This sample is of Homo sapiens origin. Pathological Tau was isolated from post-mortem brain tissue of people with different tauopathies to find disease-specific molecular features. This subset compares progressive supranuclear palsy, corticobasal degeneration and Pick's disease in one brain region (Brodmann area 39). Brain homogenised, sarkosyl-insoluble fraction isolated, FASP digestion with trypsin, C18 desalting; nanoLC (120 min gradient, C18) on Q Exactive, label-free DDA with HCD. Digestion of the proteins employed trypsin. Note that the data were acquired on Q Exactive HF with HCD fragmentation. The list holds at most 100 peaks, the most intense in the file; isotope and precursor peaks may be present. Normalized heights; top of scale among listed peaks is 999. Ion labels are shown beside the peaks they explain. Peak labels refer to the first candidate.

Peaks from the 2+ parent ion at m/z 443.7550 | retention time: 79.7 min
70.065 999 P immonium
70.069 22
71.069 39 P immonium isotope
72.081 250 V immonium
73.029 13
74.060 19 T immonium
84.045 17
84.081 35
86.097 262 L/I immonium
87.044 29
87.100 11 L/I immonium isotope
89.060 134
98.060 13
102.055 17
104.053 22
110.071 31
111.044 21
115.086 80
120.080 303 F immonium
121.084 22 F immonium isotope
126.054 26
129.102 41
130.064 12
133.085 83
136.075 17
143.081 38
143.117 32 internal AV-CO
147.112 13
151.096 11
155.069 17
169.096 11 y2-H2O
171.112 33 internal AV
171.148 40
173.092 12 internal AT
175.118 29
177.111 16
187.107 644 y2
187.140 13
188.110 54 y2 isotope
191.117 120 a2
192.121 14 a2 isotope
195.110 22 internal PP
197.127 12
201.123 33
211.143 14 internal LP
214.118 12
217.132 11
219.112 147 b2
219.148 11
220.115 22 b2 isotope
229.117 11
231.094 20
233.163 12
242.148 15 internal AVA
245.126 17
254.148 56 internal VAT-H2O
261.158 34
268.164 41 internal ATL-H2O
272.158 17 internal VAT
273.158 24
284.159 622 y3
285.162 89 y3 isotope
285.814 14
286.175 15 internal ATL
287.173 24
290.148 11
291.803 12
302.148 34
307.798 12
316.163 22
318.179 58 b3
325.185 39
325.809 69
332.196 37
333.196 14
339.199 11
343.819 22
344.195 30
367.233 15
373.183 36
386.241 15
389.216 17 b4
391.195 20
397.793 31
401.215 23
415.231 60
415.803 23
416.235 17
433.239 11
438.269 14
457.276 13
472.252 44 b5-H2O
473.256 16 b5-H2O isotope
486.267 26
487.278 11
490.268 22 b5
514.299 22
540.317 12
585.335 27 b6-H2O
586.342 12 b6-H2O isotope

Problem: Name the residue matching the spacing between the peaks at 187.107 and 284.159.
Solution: They sit 97.052 apart, and that matches proline (P) (residue mass 97.053).

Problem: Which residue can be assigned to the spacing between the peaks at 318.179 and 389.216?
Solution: Taking the difference yields 71.037, in agreement with alanine (A), residue mass 71.037.

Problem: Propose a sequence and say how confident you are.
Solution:
1) FAVATLPPA (prob. 98%)

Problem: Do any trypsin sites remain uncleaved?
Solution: Count: 0.

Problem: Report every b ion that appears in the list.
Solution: b2, b3, b4 and b5.

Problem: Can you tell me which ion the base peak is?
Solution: m/z 70.065, ion P immonium, the immonium ion of proline.